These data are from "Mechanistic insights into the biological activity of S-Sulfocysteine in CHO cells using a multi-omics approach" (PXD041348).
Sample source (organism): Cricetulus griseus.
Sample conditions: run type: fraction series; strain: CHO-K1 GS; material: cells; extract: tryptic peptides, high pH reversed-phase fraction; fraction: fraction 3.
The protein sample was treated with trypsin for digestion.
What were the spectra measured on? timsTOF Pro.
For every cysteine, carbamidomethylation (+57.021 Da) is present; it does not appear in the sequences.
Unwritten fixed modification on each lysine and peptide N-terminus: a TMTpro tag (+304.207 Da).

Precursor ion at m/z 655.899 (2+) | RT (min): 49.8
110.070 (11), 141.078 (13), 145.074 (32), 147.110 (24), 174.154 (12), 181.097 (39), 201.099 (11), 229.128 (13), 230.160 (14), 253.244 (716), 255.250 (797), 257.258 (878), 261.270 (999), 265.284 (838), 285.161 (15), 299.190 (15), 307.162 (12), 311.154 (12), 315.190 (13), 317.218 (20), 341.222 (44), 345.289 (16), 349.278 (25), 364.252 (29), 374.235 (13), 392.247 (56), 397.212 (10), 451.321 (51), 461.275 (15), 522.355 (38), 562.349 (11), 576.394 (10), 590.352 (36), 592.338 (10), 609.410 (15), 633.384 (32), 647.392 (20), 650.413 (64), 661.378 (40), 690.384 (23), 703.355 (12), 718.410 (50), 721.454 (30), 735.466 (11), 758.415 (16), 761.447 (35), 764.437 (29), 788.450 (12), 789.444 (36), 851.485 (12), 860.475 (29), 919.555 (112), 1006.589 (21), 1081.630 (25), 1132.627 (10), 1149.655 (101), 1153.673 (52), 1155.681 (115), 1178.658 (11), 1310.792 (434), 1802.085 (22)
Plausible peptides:
* SPTAGAAK: more likely than not
Observed mass: 1309.783 Da
Fragment matches: a1 at 364.25; b1 at 392.25; y1 at 451.32; y2 at 522.36; a3 at 562.35; b3 at 590.35; y4-NH3 at 633.38; p-NH3(2+) at 647.39; y4 at 650.41; b4 at 661.38; b5 at 718.41; y5 at 721.45; a6 at 761.45; b6 at 789.44; b7 at 860.48; y7 at 919.56; p at 1310.79